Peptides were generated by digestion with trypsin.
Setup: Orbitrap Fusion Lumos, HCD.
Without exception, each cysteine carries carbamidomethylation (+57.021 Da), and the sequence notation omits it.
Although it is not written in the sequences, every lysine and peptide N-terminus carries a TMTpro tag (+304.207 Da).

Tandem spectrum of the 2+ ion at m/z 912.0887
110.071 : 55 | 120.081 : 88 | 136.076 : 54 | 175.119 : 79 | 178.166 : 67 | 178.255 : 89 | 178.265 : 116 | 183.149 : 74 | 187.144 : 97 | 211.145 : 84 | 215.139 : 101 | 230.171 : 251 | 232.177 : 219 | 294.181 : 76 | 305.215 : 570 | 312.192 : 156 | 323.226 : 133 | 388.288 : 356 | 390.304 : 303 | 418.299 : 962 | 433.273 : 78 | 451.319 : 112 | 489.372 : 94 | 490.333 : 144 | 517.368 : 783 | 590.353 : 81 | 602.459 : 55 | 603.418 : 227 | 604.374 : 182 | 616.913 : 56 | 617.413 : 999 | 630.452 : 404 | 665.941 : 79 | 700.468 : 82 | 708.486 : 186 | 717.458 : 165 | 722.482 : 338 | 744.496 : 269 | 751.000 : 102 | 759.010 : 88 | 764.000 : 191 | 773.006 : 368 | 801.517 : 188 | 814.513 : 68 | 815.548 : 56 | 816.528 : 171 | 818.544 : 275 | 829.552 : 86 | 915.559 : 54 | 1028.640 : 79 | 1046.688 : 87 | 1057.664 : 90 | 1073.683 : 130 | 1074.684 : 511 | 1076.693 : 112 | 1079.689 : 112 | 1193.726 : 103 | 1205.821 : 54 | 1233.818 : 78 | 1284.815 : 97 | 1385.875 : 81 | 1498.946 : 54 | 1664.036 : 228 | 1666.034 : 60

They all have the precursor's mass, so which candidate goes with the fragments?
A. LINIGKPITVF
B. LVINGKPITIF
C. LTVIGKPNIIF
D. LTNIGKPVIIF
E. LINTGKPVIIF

B fits best. Matches among the b and y ions: 2 for A, 14 for B, 3 for C, 3 for D and 3 for E.

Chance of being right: 99%
Fragment ions:
120.081	imm F
183.149	internal-PI-CO
187.144	internal-IT-CO
211.145	internal-PI
215.139	internal-IT
294.181	internal-PIT-H2O
305.215	tag ion
312.192	internal-PIT
390.304	a(1)
418.299	b(1)
489.372	a(2)
490.333	internal-GK
517.368	b(2)
590.353	y(5)
602.459	a(3)
604.374	internal-NGK
617.413	b(6)++
630.452	b(3)
665.941	b(7)++
700.468	internal-GKPI
717.458	internal-INGK
722.482	b(8)++
744.496	b(4)
764.000	b(9)-H2O++
773.006	b(9)++
801.517	b(5)
829.552	b(10)++
1079.689	y(7)
1193.726	y(8)
1205.821	a(6)
1233.818	b(6)